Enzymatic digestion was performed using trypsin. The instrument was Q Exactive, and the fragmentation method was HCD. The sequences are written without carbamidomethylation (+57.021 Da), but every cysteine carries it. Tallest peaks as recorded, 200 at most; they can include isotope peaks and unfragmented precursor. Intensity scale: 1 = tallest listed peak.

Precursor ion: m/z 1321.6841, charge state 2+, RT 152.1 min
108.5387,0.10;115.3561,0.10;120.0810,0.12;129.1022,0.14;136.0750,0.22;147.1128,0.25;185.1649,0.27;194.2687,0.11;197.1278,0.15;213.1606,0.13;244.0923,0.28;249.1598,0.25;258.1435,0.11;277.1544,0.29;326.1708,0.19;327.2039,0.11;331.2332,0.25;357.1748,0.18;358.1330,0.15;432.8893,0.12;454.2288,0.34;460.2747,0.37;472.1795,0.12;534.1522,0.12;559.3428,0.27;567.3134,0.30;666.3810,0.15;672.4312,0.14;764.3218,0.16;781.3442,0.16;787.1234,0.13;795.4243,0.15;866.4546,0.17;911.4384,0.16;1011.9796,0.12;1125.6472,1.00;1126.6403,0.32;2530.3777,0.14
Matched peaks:
mz,ion
147.1128,y1 +K
331.2332,y3 +AI
460.2747,y4 +E
559.3428,y5 +V
672.4312,y6 +I
1125.6472,y10
866.4546,y16++
213.1606,b2 +VI
327.2039,b3 +N
129.1022,y1-H2O
781.3442,b8-NH3
185.1649,a2
197.1278,int VP
244.0923,int NE
326.1708,int PVE
357.1748,int INE
358.1330,int NEN
454.2288,int PVEQ
567.3134,int PVEQI
666.3810,int PVEQIV
136.0750,immonium Y
Best match: VINENGGNIGETYGVPVEQIVEAIK (90%)
Calculated monoisotopic mass: 2641.3599 Da
Mass error: -2.4 ppm
Neutral mass: 2641.354 Da
Order not shown by the fragments: V1-I2, E4-I9, G10-V15, P16-Q19, A23-I24